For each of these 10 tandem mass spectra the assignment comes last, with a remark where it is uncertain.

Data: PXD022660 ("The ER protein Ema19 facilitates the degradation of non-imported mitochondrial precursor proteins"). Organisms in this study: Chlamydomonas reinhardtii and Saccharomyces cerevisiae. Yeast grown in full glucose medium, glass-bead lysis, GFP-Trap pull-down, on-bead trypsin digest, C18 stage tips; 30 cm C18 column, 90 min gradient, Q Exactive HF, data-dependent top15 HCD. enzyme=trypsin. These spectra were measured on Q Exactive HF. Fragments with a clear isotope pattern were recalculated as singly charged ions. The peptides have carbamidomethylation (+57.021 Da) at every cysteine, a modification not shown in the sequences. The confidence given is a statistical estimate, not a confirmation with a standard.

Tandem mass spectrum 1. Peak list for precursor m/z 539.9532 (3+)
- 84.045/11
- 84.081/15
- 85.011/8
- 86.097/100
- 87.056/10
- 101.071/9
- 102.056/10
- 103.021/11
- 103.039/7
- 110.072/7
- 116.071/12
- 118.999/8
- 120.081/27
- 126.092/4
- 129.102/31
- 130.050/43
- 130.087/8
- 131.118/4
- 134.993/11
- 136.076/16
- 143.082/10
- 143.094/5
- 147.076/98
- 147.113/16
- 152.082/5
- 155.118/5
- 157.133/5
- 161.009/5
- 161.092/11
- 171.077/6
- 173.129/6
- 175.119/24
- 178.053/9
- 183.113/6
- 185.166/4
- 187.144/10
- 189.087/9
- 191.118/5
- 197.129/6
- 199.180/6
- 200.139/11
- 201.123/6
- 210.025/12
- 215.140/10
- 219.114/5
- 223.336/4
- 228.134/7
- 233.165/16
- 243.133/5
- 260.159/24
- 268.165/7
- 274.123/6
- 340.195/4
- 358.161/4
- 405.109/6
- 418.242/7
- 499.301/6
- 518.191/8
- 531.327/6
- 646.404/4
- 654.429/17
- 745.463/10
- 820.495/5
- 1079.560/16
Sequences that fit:
1. STNLENDVTLIKDR | 90%
Matched intensity: 27%
Precursor neutral mass: 1616.838 Da
Order taken from the database: S1-T2, N3-V8, T9-L10, K12-D13
Peak identities: 175.119 y1 +R, 418.242 y3 +KD, 531.327 y4 +I, 745.463 y6 +TL, 189.087 b2 +ST, 171.077 b2-H2O, 161.092 a2, 84.045 immonium E-H2O, 84.081 immonium K-NH3, 86.097 immonium L/I, 87.056 immonium N, 102.056 immonium E

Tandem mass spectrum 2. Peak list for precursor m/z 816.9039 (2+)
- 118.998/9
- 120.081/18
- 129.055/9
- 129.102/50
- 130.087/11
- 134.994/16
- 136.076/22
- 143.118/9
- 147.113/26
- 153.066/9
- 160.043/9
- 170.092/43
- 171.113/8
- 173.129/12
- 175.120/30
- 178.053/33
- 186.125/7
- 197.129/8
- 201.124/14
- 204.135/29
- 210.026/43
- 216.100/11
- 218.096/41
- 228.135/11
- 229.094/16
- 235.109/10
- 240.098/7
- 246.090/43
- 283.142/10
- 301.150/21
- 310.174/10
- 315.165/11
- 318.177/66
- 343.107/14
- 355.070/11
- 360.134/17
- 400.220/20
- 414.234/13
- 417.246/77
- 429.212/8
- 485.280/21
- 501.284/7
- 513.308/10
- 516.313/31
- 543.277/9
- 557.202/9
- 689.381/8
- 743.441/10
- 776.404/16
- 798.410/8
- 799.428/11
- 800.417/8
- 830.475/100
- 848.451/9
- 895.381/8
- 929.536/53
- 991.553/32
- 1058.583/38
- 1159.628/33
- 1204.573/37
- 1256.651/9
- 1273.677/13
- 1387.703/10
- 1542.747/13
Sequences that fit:
1. NMNNTEVSNLVVNGK | 99%
Matched intensity: 59%
Precursor neutral mass: 1631.793 Da
Order taken from the database: N1-M2, N9-L10
Peak identities: 147.113 y1 +K, 204.135 y2 +G, 318.177 y3 +N, 417.246 y4 +V, 516.313 y5 +V, 743.441 y7 +NL, 830.475 y8 +S, 929.536 y9 +V, 1058.583 y10 +E, 1159.628 y11 +T, 1273.677 y12 +N, 1387.703 y13 +N, 246.090 b2 +NM, 360.134 b3 +N, 129.102 y1-H2O, 130.087 y1-NH3, 186.125 y2-H2O, 301.150 y3-NH3, 400.220 y4-NH3, 1256.651 y12-NH3, 343.107 b3-NH3, 218.096 a2, 216.100 int(NT), 228.135 int(NL), 229.094 int(NN), 315.165 int(SNL), 414.234 int(VSNL)

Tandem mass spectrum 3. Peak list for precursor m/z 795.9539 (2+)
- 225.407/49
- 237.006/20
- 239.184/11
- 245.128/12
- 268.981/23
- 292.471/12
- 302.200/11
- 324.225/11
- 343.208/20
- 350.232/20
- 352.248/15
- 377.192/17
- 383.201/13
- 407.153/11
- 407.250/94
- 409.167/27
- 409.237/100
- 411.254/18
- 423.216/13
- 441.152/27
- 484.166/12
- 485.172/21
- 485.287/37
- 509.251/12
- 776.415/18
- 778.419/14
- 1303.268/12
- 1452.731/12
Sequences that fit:
1. MLVGKQNARLAPHR | 60%
2. something unlisted | 40%
Precursor neutral mass: 1589.893 Da
Peak identities: 409.237 y3 +PHR, 245.128 b2 +ML

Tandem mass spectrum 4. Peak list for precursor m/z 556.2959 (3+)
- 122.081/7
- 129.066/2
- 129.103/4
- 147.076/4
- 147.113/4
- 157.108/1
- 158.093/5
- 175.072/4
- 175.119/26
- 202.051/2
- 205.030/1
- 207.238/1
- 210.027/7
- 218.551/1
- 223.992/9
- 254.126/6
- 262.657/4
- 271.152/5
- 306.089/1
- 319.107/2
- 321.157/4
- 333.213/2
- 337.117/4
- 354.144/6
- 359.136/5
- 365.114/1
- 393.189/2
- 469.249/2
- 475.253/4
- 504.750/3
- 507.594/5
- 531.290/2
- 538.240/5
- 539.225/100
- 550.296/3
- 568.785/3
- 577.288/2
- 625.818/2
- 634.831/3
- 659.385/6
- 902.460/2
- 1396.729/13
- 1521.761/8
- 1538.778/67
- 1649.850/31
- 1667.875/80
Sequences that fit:
1. NRPRPSGNEGAIRDK | 90%
Matched intensity: 11%
Precursor neutral mass: 1665.866 Da
Order taken from the database: N1-R2, P3-R4, P5-E9, G10-A11, I12-D14
Peak identities: 147.113 y1 +K, 659.385 y6, 1396.729 y13, 271.152 b2 +NR, 262.657 b4++ +PR, 504.750 b9++, 568.785 b11++ +GA, 129.103 y1-H2O, 254.126 b2-NH3, 550.296 precursor-H2O+++

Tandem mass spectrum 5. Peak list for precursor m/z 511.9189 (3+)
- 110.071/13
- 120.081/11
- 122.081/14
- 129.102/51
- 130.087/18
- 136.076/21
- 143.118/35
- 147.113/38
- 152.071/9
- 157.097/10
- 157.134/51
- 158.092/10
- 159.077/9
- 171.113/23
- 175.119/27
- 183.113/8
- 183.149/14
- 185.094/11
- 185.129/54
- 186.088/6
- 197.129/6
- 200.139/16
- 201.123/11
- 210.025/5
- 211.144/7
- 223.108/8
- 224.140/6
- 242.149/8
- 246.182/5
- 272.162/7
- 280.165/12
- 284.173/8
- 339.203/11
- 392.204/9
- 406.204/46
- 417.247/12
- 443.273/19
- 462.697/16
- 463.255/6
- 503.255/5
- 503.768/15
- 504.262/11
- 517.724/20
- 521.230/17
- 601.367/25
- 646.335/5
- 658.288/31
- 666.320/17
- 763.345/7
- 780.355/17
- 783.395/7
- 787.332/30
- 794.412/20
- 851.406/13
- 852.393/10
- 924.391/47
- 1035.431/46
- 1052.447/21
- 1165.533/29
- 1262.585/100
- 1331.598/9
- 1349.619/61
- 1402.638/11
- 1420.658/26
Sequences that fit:
1. IASPIQHEHDSGSR | 99%
Matched intensity: 57%
Precursor neutral mass: 1532.735 Da
Order taken from the database: S11-S13
Peak identities: 175.119 y1 +R, 406.204 y4 +SGS, 521.230 y5 +D, 658.288 y6 +H, 787.332 y7 +E, 924.391 y8 +H, 462.697 y8++, 1052.447 y9 +Q, 1165.533 y10 +I, 1262.585 y11 +P, 1349.619 y12 +S, 1420.658 y13 +A, 185.129 b2 +IA, 272.162 b3 +S, 158.092 y1-NH3, 1035.431 y9-NH3, 517.724 y9-H2O++, 1331.598 y12-H2O, 1402.638 y13-H2O, 157.134 a2, 159.077 int(AS), 183.149 int(PI-CO), 211.144 int(PI), 242.149 int(IQ), 339.203 int(PIQ), 110.071 immonium H

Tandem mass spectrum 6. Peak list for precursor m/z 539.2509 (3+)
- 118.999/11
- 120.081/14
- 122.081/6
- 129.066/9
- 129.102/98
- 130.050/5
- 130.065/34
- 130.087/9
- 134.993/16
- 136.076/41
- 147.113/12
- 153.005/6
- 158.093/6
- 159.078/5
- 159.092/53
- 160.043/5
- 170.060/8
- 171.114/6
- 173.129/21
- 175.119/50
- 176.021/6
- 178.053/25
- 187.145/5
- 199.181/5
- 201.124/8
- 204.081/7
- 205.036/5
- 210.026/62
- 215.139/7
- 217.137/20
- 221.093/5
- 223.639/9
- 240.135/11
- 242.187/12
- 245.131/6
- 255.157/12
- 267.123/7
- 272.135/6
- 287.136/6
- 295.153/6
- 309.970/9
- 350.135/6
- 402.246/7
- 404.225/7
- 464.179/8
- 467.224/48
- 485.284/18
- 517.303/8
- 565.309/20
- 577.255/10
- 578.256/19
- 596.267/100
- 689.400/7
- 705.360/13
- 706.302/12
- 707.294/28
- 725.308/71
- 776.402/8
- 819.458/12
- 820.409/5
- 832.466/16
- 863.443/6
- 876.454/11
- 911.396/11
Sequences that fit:
1. LKYGENWEEYER | 99%
Matched intensity: 43%
Precursor neutral mass: 1614.731 Da
Order taken from the database: L1-K2, Y3-N6, Y10-E11
Peak identities: 175.119 y1 +R, 467.224 y3 +YE, 596.267 y4 +E, 725.308 y5 +E, 911.396 y6 +W, 242.187 b2 +LK, 705.360 b6, 158.093 y1-NH3, 287.136 y2-NH3, 578.256 y4-H2O, 707.294 y5-H2O, 221.093 int(YG), 350.135 int(YGE), 464.179 int(YGEN), 136.076 immonium Y, 159.092 immonium W

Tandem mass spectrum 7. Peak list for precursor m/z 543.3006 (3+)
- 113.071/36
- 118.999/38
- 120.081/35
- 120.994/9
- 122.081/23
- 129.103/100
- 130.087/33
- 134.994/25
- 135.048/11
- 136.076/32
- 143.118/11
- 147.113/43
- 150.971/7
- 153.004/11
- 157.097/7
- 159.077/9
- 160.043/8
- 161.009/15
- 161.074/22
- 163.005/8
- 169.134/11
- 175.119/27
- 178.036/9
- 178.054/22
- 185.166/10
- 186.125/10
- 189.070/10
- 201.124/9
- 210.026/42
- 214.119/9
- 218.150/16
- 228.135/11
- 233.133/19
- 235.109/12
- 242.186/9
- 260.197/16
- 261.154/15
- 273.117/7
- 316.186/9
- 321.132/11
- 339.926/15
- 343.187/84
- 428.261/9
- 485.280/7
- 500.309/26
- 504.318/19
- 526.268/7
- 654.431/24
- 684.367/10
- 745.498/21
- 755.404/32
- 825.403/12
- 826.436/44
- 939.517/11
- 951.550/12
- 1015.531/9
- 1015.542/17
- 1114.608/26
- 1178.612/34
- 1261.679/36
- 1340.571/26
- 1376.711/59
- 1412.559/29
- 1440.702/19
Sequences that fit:
1. ASNVIKNWQQVVNK | 75%
2. something unlisted | 25%
Precursor neutral mass: 1626.880 Da
Peak identities: 147.113 y1 +K, 261.154 y2 +N, 1015.531 y8, 159.077 b2 +AS, 273.117 b3 +N, 485.280 b5 +VI, 684.367 b12++, 129.103 y1-H2O, 130.087 y1-NH3

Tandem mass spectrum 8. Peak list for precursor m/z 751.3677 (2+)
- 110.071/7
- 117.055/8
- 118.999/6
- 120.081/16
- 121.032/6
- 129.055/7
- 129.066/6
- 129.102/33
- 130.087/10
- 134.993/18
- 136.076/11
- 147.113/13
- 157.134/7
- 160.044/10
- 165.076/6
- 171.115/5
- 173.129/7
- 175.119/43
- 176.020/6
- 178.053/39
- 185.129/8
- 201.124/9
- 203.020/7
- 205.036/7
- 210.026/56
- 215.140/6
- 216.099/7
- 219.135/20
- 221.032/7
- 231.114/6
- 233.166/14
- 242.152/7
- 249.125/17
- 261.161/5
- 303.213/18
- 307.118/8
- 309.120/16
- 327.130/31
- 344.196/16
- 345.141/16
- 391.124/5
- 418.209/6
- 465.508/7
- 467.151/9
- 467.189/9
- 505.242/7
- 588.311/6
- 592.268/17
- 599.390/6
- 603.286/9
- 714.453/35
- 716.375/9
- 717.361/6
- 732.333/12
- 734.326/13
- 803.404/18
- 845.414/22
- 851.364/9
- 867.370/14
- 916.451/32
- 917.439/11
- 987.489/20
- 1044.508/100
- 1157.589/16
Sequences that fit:
1. ESQIGAAELNENAR | 99%
Matched intensity: 32%
Precursor neutral mass: 1500.721 Da
Order taken from the database: E1-Q3, N10-A13
Peak identities: 175.119 y1 +R, 603.286 y5, 716.375 y6 +L, 845.414 y7 +E, 916.451 y8 +A, 987.489 y9 +A, 1044.508 y10 +G, 1157.589 y11 +I, 345.141 b3 +ESQ, 327.130 b3-H2O, 242.152 int(IGA)

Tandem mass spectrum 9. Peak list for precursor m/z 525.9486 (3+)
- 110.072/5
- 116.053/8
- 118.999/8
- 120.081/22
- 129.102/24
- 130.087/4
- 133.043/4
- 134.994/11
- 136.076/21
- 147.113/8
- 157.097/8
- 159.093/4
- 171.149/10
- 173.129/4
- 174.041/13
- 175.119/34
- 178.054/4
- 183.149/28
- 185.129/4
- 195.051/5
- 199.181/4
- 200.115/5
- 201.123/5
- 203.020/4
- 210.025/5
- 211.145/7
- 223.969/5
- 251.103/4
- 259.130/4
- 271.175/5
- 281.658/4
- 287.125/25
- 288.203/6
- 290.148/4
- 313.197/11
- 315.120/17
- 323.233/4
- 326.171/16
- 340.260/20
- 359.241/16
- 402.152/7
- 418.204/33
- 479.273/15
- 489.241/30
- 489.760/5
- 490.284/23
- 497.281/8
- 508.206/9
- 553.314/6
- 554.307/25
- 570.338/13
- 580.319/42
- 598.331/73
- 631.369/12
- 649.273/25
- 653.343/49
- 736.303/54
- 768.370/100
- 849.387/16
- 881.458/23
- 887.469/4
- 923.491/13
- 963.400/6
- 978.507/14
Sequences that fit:
1. GVALAADGGGRTLDFR | 40%
2. something unlisted | 60%
Precursor neutral mass: 1574.824 Da
Peak identities: 175.119 y1 +R, 326.171 y5++, 978.507 y9, 489.760 y9++, 157.097 b2 +GV, 598.331 b7, 580.319 b7-H2O, 129.102 a2, 120.081 immonium F

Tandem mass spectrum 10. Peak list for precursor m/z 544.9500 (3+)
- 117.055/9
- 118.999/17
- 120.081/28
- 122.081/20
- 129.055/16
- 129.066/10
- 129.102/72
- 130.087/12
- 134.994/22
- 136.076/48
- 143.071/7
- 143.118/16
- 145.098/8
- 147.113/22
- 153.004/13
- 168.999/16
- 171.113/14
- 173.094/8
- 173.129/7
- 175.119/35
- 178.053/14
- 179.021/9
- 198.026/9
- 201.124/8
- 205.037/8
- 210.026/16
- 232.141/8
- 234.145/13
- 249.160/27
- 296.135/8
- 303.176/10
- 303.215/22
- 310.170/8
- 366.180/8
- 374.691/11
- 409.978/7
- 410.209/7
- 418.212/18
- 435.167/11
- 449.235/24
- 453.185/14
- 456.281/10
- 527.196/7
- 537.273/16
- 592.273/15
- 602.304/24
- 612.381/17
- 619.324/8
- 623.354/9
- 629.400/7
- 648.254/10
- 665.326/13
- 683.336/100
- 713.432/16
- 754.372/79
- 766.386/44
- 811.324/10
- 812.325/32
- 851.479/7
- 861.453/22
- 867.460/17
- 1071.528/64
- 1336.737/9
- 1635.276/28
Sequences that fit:
1. HKVNGTELAFSSQSK | 90%
Matched intensity: 39%
Precursor neutral mass: 1631.828 Da
Order taken from the database: H1-E7, F10-S11, S12-Q13
Peak identities: 147.113 y1 +K, 234.145 y2 +S, 449.235 y4 +SQ, 683.336 y6 +FS, 754.372 y7 +A, 867.460 y8 +L, 766.386 b7, 129.102 y1-H2O, 130.087 y1-NH3, 173.094 y3-NH3++, 665.326 y6-H2O, 310.170 b6-H2O++, 374.691 b7-H2O++, 861.453 b8-H2O, 120.081 immonium F